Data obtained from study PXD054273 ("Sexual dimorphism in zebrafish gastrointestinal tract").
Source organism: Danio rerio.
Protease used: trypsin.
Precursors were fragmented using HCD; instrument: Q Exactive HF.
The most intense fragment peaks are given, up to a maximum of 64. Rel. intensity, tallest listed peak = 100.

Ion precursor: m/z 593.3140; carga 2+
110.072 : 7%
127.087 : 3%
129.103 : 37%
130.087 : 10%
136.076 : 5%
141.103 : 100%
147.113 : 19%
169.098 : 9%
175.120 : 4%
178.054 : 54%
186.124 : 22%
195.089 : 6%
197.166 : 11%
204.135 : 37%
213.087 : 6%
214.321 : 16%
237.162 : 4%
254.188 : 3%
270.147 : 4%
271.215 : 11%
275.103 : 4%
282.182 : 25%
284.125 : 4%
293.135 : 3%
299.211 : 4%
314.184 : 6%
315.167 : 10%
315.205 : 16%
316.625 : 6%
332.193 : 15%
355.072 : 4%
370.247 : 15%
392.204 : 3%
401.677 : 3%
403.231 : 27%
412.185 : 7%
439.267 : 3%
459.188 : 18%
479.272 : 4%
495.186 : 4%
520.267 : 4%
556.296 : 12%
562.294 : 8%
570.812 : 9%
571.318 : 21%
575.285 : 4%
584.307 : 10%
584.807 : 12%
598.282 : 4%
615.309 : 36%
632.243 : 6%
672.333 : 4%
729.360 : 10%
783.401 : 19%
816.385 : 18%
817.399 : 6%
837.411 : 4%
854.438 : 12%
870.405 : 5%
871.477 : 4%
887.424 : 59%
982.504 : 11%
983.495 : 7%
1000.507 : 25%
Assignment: K(+57.02)LASNPDAQGK (confidence 45%); else (+57.02)-KLASNPDAQGK (confidence 45%)
From protein: Serine (Or cysteine) proteinase inhibitor, clade A (Alpha-1 antiproteinase, antitrypsin), member 1, like precursor (serpina1l, A0A8N7V0N1)
Fragment annotation (top candidate):
110.072 : 7% n/a
127.087 : 3% n/a
129.103 : 37% y1-H2O
130.087 : 10% y1-NH3
136.076 : 5% n/a
141.103 : 100% n/a
147.113 : 19% y1
169.098 : 9% n/a
175.120 : 4% n/a
178.054 : 54% n/a
186.124 : 22% y2-H2O
195.089 : 6% n/a
197.166 : 11% n/a
204.135 : 37% y2
213.087 : 6% internal-PD
214.321 : 16% n/a
237.162 : 4% n/a
254.188 : 3% n/a
270.147 : 4% n/a
271.215 : 11% a2
275.103 : 4% n/a
282.182 : 25% b2-NH3
284.125 : 4% internal-PDA
293.135 : 3% n/a
299.211 : 4% b2
314.184 : 6% y3-H2O
315.167 : 10% y3-NH3
315.205 : 16% n/a
316.625 : 6% n/a
332.193 : 15% y3
355.072 : 4% n/a
370.247 : 15% b3
392.204 : 3% b7²⁺
401.677 : 3% n/a
403.231 : 27% y4
412.185 : 7% internal-PDAQ
439.267 : 3% b4-H2O
459.188 : 18% n/a
479.272 : 4% n/a
495.186 : 4% n/a
520.267 : 4% b10²⁺
556.296 : 12% n/a
562.294 : 8% n/a
570.812 : 9% n/a
571.318 : 21% b5
575.285 : 4% n/a
584.307 : 10% p-H2O²⁺
584.807 : 12% p-NH3²⁺
598.282 : 4% y6-NH3
615.309 : 36% y6
632.243 : 6% n/a
672.333 : 4% n/a
729.360 : 10% y7
783.401 : 19% b7
816.385 : 18% y8
817.399 : 6% n/a
837.411 : 4% b8-NH3
854.438 : 12% b8
870.405 : 5% y9-NH3
871.477 : 4% n/a
887.424 : 59% y9
982.504 : 11% b9
983.495 : 7% n/a
1000.507 : 25% y10